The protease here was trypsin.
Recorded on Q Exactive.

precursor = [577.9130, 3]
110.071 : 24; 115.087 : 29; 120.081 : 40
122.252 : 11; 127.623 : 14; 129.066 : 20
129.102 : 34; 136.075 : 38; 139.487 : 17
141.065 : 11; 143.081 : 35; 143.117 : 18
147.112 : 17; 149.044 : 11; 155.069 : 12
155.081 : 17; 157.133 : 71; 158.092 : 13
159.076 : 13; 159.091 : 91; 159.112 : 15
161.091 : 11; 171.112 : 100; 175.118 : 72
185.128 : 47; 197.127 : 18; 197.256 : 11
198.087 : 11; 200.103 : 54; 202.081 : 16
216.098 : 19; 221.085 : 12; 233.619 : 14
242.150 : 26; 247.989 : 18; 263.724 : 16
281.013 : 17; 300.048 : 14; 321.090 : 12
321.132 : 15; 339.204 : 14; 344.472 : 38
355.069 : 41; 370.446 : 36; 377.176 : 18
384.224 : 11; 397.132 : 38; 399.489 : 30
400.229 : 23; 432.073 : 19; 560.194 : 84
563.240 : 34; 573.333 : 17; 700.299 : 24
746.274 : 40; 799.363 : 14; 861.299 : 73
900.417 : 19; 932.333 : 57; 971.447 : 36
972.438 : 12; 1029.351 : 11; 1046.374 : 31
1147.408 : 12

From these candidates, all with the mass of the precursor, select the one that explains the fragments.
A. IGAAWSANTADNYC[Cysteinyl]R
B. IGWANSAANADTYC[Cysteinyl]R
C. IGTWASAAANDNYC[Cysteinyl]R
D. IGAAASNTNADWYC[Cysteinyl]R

Final answer: D, IGAAASNTNADWYC[Cysteinyl]R.

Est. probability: 90%
Fragment assignments: 115.087 = AA-CO internal, 129.066 = GA internal, 136.075 = imm(Y), 141.065 = AS-H2O internal, 143.081 = AA internal, 143.117 = a(2)+, 158.092 = y(1)-NH3+, 159.076 = AS internal, 159.091 = imm(W), 171.112 = b(2)+, 175.118 = y(1)+, 198.087 = NT-H2O internal, 200.103 = GAA internal, 202.081 = SN internal, 216.098 = NT internal, 242.150 = b(3)+, 384.224 = b(5)+, 397.132 = y(2)+, 560.194 = y(3)+, 746.274 = y(4)+, 861.299 = y(5)+, 932.333 = y(6)+, 1029.351 = y(7)-NH3+, 1046.374 = y(7)+, 1147.408 = y(8)+